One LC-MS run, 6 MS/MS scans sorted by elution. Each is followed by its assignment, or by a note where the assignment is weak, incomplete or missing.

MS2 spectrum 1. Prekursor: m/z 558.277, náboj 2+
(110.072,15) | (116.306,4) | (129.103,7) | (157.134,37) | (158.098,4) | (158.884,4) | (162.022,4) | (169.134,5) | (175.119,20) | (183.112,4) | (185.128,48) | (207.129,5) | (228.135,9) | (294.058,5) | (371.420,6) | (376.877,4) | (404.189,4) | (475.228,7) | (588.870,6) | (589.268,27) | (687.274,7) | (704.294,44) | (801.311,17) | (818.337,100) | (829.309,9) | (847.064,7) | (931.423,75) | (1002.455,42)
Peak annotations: 175.119 = y1 | 404.189 = y3 | 475.228 = y4 | 589.268 = y5 | 704.294 = y6 | 818.337 = y7 | 931.423 = y8 | 1002.455 = y9 | 185.128 = b2 | 687.274 = y6-NH3 | 801.311 = y7-NH3 | 157.134 = a2 | 228.135 = internal LN
Possible identities: {"IALNN(+0.98)NANDR": "fairly high, 95%"}

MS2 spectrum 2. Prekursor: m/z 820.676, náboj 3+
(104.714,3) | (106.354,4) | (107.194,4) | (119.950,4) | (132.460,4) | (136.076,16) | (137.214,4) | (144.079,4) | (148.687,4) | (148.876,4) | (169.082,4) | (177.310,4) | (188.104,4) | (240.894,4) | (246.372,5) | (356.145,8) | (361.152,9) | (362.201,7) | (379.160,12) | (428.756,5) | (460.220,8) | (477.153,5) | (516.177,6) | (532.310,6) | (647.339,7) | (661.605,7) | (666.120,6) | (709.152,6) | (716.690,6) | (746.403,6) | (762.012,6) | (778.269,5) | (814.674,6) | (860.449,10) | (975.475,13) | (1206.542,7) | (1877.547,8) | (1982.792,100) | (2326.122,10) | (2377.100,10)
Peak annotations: 532.310 = y4 | 647.339 = y5 | 746.403 = y6 | 860.449 = y7 | 975.475 = y8 | 1206.542 = y10 | 1982.792 = y16 | 379.160 = b3 | 361.152 = b3-H2O | 460.220 = b4-H2O | 188.104 = a2 | 814.674 = precursor-H2O(3+) | 356.145 = internal PEE | 516.177 = internal PEEC(+57.02) | 136.076 = immonium Y
Possible identities: {"QSYVPEEC(+57.02)TC(+57.02)AC(+57.02)N(+0.98)NVDEQKK": "fairly high, 85%"}

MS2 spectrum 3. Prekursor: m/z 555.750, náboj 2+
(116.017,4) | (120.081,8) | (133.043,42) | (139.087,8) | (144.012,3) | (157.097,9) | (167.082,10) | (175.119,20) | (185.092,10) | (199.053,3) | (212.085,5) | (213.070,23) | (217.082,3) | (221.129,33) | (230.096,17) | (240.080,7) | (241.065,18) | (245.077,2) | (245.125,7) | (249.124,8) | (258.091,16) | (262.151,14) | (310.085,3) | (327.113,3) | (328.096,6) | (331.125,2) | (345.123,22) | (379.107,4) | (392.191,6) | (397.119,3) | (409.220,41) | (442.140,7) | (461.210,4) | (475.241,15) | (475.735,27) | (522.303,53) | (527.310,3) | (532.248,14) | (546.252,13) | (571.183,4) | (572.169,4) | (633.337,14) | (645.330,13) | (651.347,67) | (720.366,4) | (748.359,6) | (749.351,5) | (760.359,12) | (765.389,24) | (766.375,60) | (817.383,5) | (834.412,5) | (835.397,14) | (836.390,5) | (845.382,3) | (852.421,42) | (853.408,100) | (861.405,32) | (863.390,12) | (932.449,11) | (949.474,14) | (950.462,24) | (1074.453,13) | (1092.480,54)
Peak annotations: 175.119 = y1 | 262.151 = y2 | 409.220 = y3 | 522.303 = y4 | 651.347 = y5 | 766.375 = y6 | 853.408 = y7 | 950.462 = y8 | 475.735 = y8(2+) | 258.091 = b2 | 345.123 = b3 | 245.125 = y2-NH3 | 392.191 = y3-NH3 | 633.337 = y5-H2O | 748.359 = y6-H2O | 749.351 = y6-NH3 | 835.397 = y7-H2O | 932.449 = y8-H2O | 240.080 = b2-H2O | 327.113 = b3-H2O | 442.140 = b4-H2O | 571.183 = b5-H2O | 572.169 = b5-NH3 | 133.043 = a1 | 230.096 = a2 | 157.097 = internal PS-CO | 167.082 = internal PS-H2O | 185.092 = internal PS | 217.082 = internal N(+0.98)E-CO | 245.077 = internal N(+0.98)E | 120.081 = immonium F
Possible identities: {"C(+57.02)PSN(+0.98)EIFSR": "high, 99%"}

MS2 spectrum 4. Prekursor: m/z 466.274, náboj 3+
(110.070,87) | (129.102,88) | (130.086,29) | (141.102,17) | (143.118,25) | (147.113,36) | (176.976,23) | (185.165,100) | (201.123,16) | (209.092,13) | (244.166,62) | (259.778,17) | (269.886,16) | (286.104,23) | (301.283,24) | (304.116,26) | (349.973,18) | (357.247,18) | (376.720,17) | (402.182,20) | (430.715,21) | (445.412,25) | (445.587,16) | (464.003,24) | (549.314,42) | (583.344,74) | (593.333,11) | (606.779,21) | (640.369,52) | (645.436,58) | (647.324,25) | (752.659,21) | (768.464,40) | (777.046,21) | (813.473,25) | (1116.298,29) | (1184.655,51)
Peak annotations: 147.113 = y1 | 583.344 = y5 | 768.464 = y6 | 549.314 = y9(2+) | 1184.655 = y10 | 129.102 = y1-H2O | 130.086 = y1-NH3 | 185.165 = a2 | 286.104 = internal SSE-H2O | 304.116 = internal SSE
Possible identities: {"IVSSELK(+57.02)PPEIK": "very low, 20%", "IVSSELKPPE(+57.02)IK": "very low, 15%"}

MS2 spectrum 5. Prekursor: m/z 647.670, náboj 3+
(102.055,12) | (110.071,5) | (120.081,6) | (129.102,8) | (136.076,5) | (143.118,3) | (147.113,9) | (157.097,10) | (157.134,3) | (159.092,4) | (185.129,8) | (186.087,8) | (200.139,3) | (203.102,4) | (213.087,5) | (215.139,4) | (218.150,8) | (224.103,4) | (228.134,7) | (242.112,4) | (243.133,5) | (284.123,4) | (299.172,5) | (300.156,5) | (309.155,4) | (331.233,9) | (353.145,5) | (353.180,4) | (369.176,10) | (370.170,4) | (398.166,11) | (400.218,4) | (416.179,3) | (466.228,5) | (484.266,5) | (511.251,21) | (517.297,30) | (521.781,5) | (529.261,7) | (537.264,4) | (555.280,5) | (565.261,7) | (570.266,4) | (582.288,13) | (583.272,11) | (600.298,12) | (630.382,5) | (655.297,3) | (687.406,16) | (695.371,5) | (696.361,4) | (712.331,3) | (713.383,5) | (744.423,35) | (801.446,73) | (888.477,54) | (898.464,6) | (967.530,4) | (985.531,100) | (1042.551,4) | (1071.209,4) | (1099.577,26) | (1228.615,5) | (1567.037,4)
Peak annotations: 147.113 = y1 | 218.150 = y2 | 331.233 = y3 | 517.297 = y5 | 630.382 = y6 | 687.406 = y7 | 744.423 = y8 | 801.446 = y9 | 888.477 = y10 | 985.531 = y11 | 1042.551 = y12 | 521.781 = y12(2+) | 1099.577 = y13 | 1228.615 = y14 | 416.179 = b4 | 529.261 = b5 | 600.298 = b6 | 713.383 = b7 | 129.102 = y1-H2O | 200.139 = y2-H2O | 484.266 = y11-H2O(2+) | 213.087 = b2-H2O | 284.123 = b3-H2O | 398.166 = b4-H2O | 511.251 = b5-H2O | 582.288 = b6-H2O | 583.272 = b6-NH3 | 695.371 = b7-H2O | 696.361 = b7-NH3 | 102.055 = a1 | 203.102 = a2 | 157.134 = internal LA-CO | 185.129 = internal LA | 186.087 = internal AN | 215.139 = internal LE-CO | 224.103 = internal GPS-H2O | 228.134 = internal NL | 242.112 = internal GPS | 243.133 = internal LE | 299.172 = internal ANL | 300.156 = internal LEG | 400.218 = internal TANL
Possible identities: {"ETANLALEGGPSGGGIGELAK": "medium, 75%"}

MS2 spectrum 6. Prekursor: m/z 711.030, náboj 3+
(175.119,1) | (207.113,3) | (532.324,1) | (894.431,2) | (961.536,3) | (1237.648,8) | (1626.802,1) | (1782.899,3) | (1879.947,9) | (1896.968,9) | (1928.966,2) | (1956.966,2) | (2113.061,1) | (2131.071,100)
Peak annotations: 175.119 = y1 | 532.324 = y4 | 961.536 = y7 | 1237.648 = y9 | 1896.968 = y16 | 894.431 = b9 | 1956.966 = b17 | 1626.802 = y13-NH3 | 1782.899 = y15-NH3 | 1879.947 = y16-NH3 | 207.113 = a2 | 1928.966 = a17 | 2131.071 = precursor
Possible identities: {"SFPGVGVIDFESWRPIFR, carrying a sodium ion in place of a proton (+21.982 Da) at an undetermined site": "low, 40%"}

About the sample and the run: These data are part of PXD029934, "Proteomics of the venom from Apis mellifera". The sample under study is from Apis mellifera. Conditions of this sample: material: crude venom. Protease for the digest: trypsin. Note that the instrument was Q Exactive HF-X.